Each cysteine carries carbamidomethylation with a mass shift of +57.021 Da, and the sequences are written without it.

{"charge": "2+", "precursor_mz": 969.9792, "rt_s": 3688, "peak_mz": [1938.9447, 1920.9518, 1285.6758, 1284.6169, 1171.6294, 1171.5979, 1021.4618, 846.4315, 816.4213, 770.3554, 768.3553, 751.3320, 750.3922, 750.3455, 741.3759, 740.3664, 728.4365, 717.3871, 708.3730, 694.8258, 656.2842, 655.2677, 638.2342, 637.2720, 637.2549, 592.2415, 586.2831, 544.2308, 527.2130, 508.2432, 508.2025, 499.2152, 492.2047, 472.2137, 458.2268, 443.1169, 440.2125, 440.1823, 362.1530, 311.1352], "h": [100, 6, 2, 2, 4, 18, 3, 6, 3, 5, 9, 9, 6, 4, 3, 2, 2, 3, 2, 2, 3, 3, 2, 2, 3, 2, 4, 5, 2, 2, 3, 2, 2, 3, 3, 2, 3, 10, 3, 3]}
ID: FYESQLPVEEDEKGLR - 90%
PTMs: none | Elemental formula: C86H131N21O30 | Calculated monoisotopic mass: 1937.9371 Da | Error: +3.5 ppm | Backbone bonds with an ion: 7 of 15 | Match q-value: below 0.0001 | Protein match: Protein pet117, mitochondrial (pet117, C6Y4C1) | Taxon: Schizosaccharomyces pombe | Neutral mass: 1937.944 Da | Residues the ladder does not order: F1-Y2, P7-E9, D11-R16
Ion assignments:
y6	717.39
y7 +E	846.43
y10 +PVE	1171.60
y13^2 +SQL	750.39
b2 +FY	311.14
b3 +E	440.18
b4 +S	527.21
b5 +Q	655.27
b6 +L	768.36
y13-H2O^2	741.38
b5-H2O	637.25
b5-NH3	638.23
b6-H2O	750.35
b6-NH3	751.33
a4	499.22
prec	1938.94
int. ESQL	458.23
int. YESQ	508.20

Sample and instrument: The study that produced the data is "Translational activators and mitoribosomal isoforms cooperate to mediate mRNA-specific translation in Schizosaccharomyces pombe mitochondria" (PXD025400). The origin of the sample is Schizosaccharomyces pombe 927. Experimental condition: material: mitochondria; extract: anti-cMyc immunoprecipitate. The digestion used trypsin. Run on timsTOF Pro.